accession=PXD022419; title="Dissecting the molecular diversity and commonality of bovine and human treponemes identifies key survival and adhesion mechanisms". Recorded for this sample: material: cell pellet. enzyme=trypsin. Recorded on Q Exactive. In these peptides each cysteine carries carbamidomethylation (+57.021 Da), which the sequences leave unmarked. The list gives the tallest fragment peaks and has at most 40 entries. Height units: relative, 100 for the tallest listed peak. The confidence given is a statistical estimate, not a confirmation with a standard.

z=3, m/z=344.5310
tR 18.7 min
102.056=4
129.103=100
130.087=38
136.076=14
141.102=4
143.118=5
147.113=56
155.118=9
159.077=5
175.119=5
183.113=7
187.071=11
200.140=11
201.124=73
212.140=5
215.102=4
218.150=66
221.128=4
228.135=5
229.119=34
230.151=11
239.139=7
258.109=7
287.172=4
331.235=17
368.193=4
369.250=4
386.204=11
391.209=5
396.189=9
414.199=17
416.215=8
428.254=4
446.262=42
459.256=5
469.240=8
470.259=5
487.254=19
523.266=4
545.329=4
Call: TKGEAVDLAK
Match confidence: confident
Chemical formula: C44H78N12O16
Calculated monoisotopic mass: 1030.5659 Da
Share of listed intensity explained: 83%
Cleavages seen: 8 of 9
Order not shown by the fragments: T1-K2
Fragment matches:
ion	m/z
y1	147.113
y2	218.150
y3	331.235
y4	446.262
y5	545.329
b2	230.151
b3	287.172
b4	416.215
b5	487.254
y1-H2O	129.103
y1-NH3	130.087
y2-H2O	200.140
y2-NH3	201.124
y4-H2O	428.254
b2-H2O	212.140
b5-H2O	469.240
a5	459.256
int. GE-CO	159.077
int. GE	187.071
int. VD	215.102
int. DL	229.119
int. GEA	258.109
int. KGEA	386.204
immonium E	102.056